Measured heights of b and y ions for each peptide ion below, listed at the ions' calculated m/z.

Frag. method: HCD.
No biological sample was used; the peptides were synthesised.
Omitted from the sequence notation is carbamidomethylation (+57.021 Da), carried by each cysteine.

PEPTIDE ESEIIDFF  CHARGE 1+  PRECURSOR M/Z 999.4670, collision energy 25
166.086 | 10 [y1],
313.155 | 28 [y2],
346.124 | 68 [b3],
459.209 | 100 [b4],
541.266 | 17 [y4],
572.293 | 29 [b5],
687.320 | 43 [b6],
834.388 | 25 [b7]

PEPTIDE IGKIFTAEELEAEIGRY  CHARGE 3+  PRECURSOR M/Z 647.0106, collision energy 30
171.113 | 4 [b2],
182.081 | 4 [y1],
299.208 | 8 [b3],
338.182 | 5 [y2],
395.204 | 51 [y3],
412.292 | 5 [b4],
430.747 | 5 [b8^2],
475.751 | 4 [y8^2],
495.269 | 21 [b9^2],
508.288 | 58 [y4],
551.811 | 4 [b10^2],
559.360 | 11 [b5],
616.332 | 8 [b11^2],
637.330 | 56 [y5],
660.408 | 6 [b6],
708.367 | 100 [y6],
731.445 | 13 [b7],
837.410 | 86 [y7],
860.488 | 18 [b8],
950.494 | 18 [y8],
989.530 | 47 [b9],
1079.537 | 9 [y9],
1102.614 | 13 [b10]

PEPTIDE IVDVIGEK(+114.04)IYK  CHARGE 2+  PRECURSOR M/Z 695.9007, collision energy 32
147.113 | 6 [y1],
213.160 | 34 [b2],
310.176 | 11 [y2],
328.187 | 86 [b3],
423.260 | 7 [y3],
427.255 | 28 [b4],
482.777 | 7 [y7^2],
532.311 | 1 [y8^2],
540.339 | 2 [b5],
589.824 | 2 [y9^2],
639.359 | 2 [y10^2],
665.398 | 15 [y4],
794.441 | 10 [y5],
851.462 | 100 [y6],
964.546 | 67 [y7],
968.541 | 1 [b8],
1063.615 | 19 [y8],
1178.642 | 74 [y9],
1277.710 | 8 [y10]

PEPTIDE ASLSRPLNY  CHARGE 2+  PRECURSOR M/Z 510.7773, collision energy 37
159.076 | 38 [b2],
182.081 | 53 [y1],
258.150 | 1 [b5^2],
272.160 | 2 [b3],
296.124 | 20 [y2],
306.677 | 3 [b6^2],
359.193 | 4 [b4],
506.261 | 19 [y4],
515.294 | 26 [b5],
612.346 | 3 [b6],
662.362 | 14 [y5],
725.430 | 14 [b7],
749.394 | 100 [y6],
839.473 | 22 [b8],
862.478 | 56 [y7],
949.510 | 22 [y8]

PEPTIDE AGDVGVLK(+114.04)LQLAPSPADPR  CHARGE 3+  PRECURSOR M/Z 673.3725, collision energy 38
129.066 | 4 [b2],
175.119 | 9 [y1],
244.093 | 17 [b3],
272.172 | 100 [y2],
278.148 | 2 [y5^2],
343.161 | 2 [b4],
400.183 | 4 [b5],
484.282 | 3 [b9^2],
499.251 | 4 [b6],
555.289 | 4 [y5],
612.335 | 2 [b7],
642.321 | 3 [y6],
739.373 | 25 [y7],
810.410 | 5 [y8],
854.473 | 1 [b8],
923.495 | 2 [y9],
967.557 | 1 [b9],
1051.553 | 1 [y10],
1164.637 | 1 [y11]

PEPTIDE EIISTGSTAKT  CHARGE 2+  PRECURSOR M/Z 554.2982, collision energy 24
120.066 | 7 [y1],
243.134 | 62 [b2],
248.160 | 11 [y2],
319.198 | 4 [y3],
356.218 | 12 [b3],
376.693 | 6 [y8^2],
420.245 | 6 [y4],
433.235 | 22 [y9^2],
443.250 | 3 [b4],
489.777 | 2 [y10^2],
494.769 | 2 [b10^2],
507.277 | 5 [y5],
564.299 | 35 [y6],
665.346 | 32 [y7],
752.378 | 100 [y8],
860.436 | 2 [b9],
865.463 | 73 [y9]

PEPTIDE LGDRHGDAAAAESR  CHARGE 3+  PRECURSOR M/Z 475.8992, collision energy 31
171.113 | 3 [b2],
175.119 | 6 [y1],
262.151 | 41 [y2],
267.138 | 2 [y5^2],
286.140 | 2 [b3],
290.154 | 7 [b5^2],
318.664 | 6 [b6^2],
376.178 | 100 [b7^2],
391.194 | 19 [y3],
411.696 | 73 [b8^2],
442.241 | 5 [b4],
447.215 | 47 [b9^2],
462.231 | 54 [y4],
482.733 | 18 [b10^2],
492.728 | 3 [y10^2],
518.252 | 4 [b11^2],
533.268 | 87 [y5],
570.779 | 10 [y11^2],
579.300 | 6 [b5],
582.773 | 2 [b12^2],
604.305 | 41 [y6],
628.292 | 13 [y12^2],
656.803 | 86 [y13^2],
675.342 | 30 [y7],
751.348 | 17 [b7],
790.369 | 8 [y8],
822.385 | 9 [b8],
847.390 | 8 [y9],
893.422 | 8 [b9],
964.460 | 2 [b10],
984.449 | 2 [y10]

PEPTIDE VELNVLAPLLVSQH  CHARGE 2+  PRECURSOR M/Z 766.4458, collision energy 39
156.077 | 66 [y1],
229.118 | 100 [b2],
284.135 | 7 [y2],
342.202 | 20 [b3],
371.167 | 58 [y3],
456.245 | 23 [b4],
470.236 | 23 [y4],
555.314 | 8 [b5],
583.320 | 12 [y5],
696.404 | 2 [y6],
793.457 | 23 [y7],
864.494 | 9 [y8],
977.578 | 5 [y9],
1076.646 | 1 [y10]

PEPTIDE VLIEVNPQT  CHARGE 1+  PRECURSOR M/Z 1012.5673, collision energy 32
213.160 | 45 [b2],
248.124 | 10 [y2],
326.244 | 26 [b3],
345.177 | 100 [y3],
455.286 | 49 [b4],
459.220 | 20 [y4],
554.355 | 10 [b5],
668.398 | 6 [b6]

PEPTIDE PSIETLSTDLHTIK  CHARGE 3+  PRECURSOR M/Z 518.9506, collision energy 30
147.113 | 47 [y1],
185.092 | 46 [b2],
249.655 | 8 [y4^2],
260.197 | 15 [y2],
298.176 | 17 [b3],
306.197 | 23 [y5^2],
361.245 | 23 [y3],
363.711 | 10 [y6^2],
414.235 | 23 [y7^2],
427.219 | 34 [b4],
457.751 | 32 [y8^2],
498.303 | 35 [y4],
514.293 | 7 [y9^2],
528.266 | 61 [b5],
564.817 | 16 [y10^2],
597.804 | 9 [b11^2],
611.388 | 26 [y5],
629.338 | 16 [y11^2],
641.350 | 16 [b6],
648.328 | 14 [b12^2],
685.880 | 15 [y12^2],
726.414 | 44 [y6],
729.396 | 26 [y13^2],
827.462 | 53 [y7],
914.494 | 100 [y8],
944.457 | 10 [b9],
1027.578 | 13 [y9],
1128.626 | 16 [y10],
1257.668 | 7 [y11]

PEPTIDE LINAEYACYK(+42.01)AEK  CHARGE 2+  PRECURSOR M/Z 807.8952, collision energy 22
147.113 | 17 [y1],
227.175 | 19 [b2],
276.155 | 14 [y2],
341.218 | 43 [b3],
347.193 | 37 [y3],
412.255 | 29 [b4],
517.298 | 19 [y4],
541.298 | 34 [b5],
602.271 | 11 [y9^2],
680.361 | 13 [y5],
694.811 | 69 [y11^2],
704.361 | 17 [b6],
775.398 | 48 [b7],
840.392 | 57 [y6],
911.429 | 79 [y7],
1074.492 | 100 [y8],
1203.535 | 51 [y9],
1268.598 | 18 [b10],
1274.572 | 50 [y10],
1339.635 | 12 [b11]